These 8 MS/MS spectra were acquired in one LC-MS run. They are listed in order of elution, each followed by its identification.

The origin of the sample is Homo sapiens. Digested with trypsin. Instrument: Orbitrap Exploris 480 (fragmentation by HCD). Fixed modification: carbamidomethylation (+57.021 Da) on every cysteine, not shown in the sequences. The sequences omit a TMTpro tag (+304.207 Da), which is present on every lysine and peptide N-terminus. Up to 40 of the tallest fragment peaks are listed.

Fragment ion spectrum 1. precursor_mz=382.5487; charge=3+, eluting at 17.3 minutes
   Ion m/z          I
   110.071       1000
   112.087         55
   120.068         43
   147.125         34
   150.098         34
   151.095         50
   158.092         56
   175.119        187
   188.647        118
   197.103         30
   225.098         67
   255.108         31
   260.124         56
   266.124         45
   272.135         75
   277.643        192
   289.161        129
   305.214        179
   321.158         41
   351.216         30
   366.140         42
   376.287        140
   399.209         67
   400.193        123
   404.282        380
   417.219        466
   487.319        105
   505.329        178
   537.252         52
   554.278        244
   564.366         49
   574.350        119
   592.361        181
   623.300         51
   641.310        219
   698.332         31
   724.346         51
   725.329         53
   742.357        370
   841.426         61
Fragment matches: y1 = 175.119; y2 = 289.161; y3 = 417.219; y4 = 554.278; y4^2 = 277.643; y5 = 641.310; y5^2 = 321.158; y6 = 742.357; b1 = 404.282; b2 = 505.329; b3 = 592.361; y1-17 = 158.092; y2-17 = 272.135; y3-18 = 399.209; y3-17 = 400.193; y4-17 = 537.252; y5-18 = 623.300; y6-18 = 724.346; y6-17 = 725.329; b2-18 = 487.319; b3-18 = 574.350; a1 = 376.287; a3 = 564.366; internal SH-28 = 197.103; internal SH = 225.098; internal HQ = 266.124; immonium H = 110.071; immonium R-17 = 112.087; tag ion = 305.214
Proposed peptide: VTSHQNR 99%
Modified residues: only the fixed ones
Calculated monoisotopic mass: 1144.6274 Da
Source protein: Ubiquitin-like modifier-activating enzyme 1 (UBA1, P22314)
Location: 545-551
Residues whose order the peaks leave open: none

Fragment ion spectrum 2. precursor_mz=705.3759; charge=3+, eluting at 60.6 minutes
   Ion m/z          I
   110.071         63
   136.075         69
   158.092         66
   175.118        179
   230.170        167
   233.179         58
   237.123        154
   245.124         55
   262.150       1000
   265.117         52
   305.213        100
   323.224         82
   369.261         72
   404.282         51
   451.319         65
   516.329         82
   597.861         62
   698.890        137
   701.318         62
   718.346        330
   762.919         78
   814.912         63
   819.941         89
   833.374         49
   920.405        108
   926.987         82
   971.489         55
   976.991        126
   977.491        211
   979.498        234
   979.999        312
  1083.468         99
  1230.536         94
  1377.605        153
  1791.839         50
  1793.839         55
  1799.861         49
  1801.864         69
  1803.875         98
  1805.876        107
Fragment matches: y1 = 175.118; y2 = 262.150; y6 = 718.346; y7 = 833.374; y8 = 920.405; y9 = 1083.468; y10 = 1230.536; y11 = 1377.605; b1^2 = 369.261; b3^2 = 516.329; b4^2 = 597.861; b6^2 = 698.890; b7^2 = 762.919; b8^2 = 819.941; b10^2 = 926.987; y1-17 = 158.092; y2-17 = 245.124; y6-17 = 701.318; immonium Y = 136.075; tag ion = 305.213
Proposed peptide: KFFYSDQNVDSR 99%
Modified residues: only the fixed ones
Calculated monoisotopic mass: 2113.1089 Da
Residues whose order the peaks leave open: V9-D10

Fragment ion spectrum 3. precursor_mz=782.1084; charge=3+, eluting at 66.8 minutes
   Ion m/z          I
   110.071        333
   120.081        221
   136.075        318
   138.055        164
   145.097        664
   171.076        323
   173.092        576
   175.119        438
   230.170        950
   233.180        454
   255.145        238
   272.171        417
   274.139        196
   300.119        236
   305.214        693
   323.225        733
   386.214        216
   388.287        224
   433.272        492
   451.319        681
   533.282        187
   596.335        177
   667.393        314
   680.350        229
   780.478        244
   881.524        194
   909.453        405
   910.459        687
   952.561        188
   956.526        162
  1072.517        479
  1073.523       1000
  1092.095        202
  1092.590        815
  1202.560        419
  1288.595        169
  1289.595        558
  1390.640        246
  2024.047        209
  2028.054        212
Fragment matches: y1 = 451.319; y3 = 667.393; y4 = 780.478; y5 = 881.524; y6 = 952.561; y11^2 = 956.526; b1 = 433.272; b2 = 596.335; immonium F = 120.081; immonium Y = 136.075; tag ion = 305.214
Proposed peptide: QYGFCKATLSEK 99%
Modified residues: only the fixed ones
Calculated monoisotopic mass: 2343.3078 Da
Source protein: Alpha-2-HS-glycoprotein (AHSG, P02765)
Location: 226-237
Residues whose order the peaks leave open: G3-K6, S10-E11

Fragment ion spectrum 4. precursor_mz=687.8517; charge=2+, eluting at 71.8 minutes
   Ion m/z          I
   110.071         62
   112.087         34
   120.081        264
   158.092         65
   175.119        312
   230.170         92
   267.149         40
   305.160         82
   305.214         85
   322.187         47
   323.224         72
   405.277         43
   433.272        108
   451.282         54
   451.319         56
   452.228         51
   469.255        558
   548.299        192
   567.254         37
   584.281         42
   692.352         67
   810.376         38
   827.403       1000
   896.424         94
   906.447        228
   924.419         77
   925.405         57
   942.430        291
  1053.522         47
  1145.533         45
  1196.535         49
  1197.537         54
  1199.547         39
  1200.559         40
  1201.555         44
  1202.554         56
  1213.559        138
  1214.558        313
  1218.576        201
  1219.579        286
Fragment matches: y1 = 175.119; y2 = 322.187; y3 = 469.255; y4 = 584.281; y7 = 827.403; y8 = 942.430; b1 = 433.272; b2 = 548.299; b4 = 692.352; b6 = 906.447; b7 = 1053.522; y1-17 = 158.092; y2-17 = 305.160; y3-17 = 452.228; y4-17 = 567.254; y7-17 = 810.376; y8-18 = 924.419; y8-17 = 925.405; a1 = 405.277; immonium R-17 = 112.087; immonium F = 120.081; tag ion = 305.214
Proposed peptide: QDGSVDFFR 99%
Modified residues: only the fixed ones
Calculated monoisotopic mass: 1373.6900 Da
Source protein: Ficolin-3 (FCN3, O75636)
Location: 137-145
Residues whose order the peaks leave open: G3-S4

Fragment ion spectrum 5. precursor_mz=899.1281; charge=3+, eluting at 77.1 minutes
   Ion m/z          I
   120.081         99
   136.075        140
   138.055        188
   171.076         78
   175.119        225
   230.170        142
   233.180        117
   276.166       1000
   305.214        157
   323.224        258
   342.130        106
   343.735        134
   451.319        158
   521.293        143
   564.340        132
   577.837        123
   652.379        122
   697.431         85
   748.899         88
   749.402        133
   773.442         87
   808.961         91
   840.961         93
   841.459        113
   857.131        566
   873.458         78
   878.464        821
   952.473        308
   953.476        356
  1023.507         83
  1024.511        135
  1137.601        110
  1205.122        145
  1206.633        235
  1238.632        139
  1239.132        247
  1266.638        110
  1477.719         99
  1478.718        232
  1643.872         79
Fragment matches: y1 = 175.119; y2 = 276.166; y8 = 952.473; y9 = 1023.507; y13 = 1477.719; b4-17 = 697.431; internal PDE = 342.130; immonium Y = 136.075; tag ion = 305.214; y8 M+1 = 953.476
Proposed peptide: GRPVPM(+15.99)M(+15.99)IPDELAPTYSLDTR 90%
Modified residues: oxidation on M6 and oxidation on M7
Calculated monoisotopic mass: 2694.3682 Da
Source protein: Echinoderm microtubule-associated protein-like 2 (EML2, O95834)
Location: 27-47
Residues whose order the peaks leave open: G1-I8, P9-L12, P14-D19

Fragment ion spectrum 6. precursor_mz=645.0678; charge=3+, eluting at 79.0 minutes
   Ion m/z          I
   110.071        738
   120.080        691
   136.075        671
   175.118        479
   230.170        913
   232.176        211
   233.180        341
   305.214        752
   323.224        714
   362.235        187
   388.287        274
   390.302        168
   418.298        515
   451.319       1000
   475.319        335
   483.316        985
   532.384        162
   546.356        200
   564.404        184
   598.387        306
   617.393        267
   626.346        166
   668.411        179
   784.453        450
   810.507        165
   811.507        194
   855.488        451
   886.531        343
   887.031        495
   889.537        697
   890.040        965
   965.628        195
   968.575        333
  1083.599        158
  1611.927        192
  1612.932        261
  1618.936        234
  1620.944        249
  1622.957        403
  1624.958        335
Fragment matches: y1 = 451.319; y2 = 598.387; y4 = 784.453; y5 = 855.488; y6 = 968.575; y7 = 1083.599; b1 = 418.298; b3 = 965.628; b3^2 = 483.316; b7^2 = 668.411; a1 = 390.302; immonium F = 120.080; tag ion = 305.214
Proposed peptide: LKDIAGEFK 99%
Modified residues: only the fixed ones
Calculated monoisotopic mass: 1932.1866 Da
Source protein: Atlastin-3 (ATL3, Q6DD88)
Location: 282-290
Residues whose order the peaks leave open: G6-E7

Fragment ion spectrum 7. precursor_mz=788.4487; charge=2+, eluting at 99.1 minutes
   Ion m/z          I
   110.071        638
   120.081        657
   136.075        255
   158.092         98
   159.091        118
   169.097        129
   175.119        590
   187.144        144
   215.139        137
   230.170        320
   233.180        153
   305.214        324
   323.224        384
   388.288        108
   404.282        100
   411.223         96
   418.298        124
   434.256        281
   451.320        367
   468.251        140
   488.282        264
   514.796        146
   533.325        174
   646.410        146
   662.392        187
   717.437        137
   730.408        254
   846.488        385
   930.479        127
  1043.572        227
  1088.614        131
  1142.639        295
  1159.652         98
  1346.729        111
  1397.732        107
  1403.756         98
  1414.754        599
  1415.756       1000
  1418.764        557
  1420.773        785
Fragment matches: y1 = 175.119; y4 = 488.282; y6 = 730.408; y8 = 930.479; y9 = 1043.572; y10 = 1142.639; b1 = 434.256; b2 = 533.325; b3 = 646.410; b5 = 846.488; b7 = 1088.614; b8 = 1159.652; y1-17 = 158.092; tag ion = 305.214
Proposed peptide: EVLAELEALER 99%
Modified residues: only the fixed ones
Calculated monoisotopic mass: 1574.8840 Da
Source protein: Phosphoenolpyruvate carboxykinase [GTP], mitochondrial (PCK2, Q16822)
Location: 625-635
Residues whose order the peaks leave open: A4-E5, L6-E7, L9-E10

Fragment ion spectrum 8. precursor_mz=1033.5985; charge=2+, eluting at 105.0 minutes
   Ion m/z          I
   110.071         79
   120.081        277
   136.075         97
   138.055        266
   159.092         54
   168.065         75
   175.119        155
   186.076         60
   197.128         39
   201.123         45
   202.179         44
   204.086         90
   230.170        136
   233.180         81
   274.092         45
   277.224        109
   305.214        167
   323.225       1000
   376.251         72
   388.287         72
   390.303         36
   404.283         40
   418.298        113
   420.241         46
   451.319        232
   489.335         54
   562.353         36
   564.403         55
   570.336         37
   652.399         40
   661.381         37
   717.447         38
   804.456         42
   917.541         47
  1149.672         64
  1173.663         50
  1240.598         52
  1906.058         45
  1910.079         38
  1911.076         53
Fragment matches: y1 = 175.119; y11 = 1173.663; b1 = 418.298; b2 = 489.335; b3 = 652.399; a1 = 390.303; immonium F = 120.081; immonium Y = 136.075; tag ion = 305.214
Proposed peptide: LAYLQPALFSGLAELR 90%
Modified residues: only the fixed ones
Calculated monoisotopic mass: 2065.1897 Da
Source protein: Insulin-like growth factor-binding protein complex acid labile subunit (IGFALS, P35858)
Location: 206-221
Residues whose order the peaks leave open: L4-Q5, P6-L15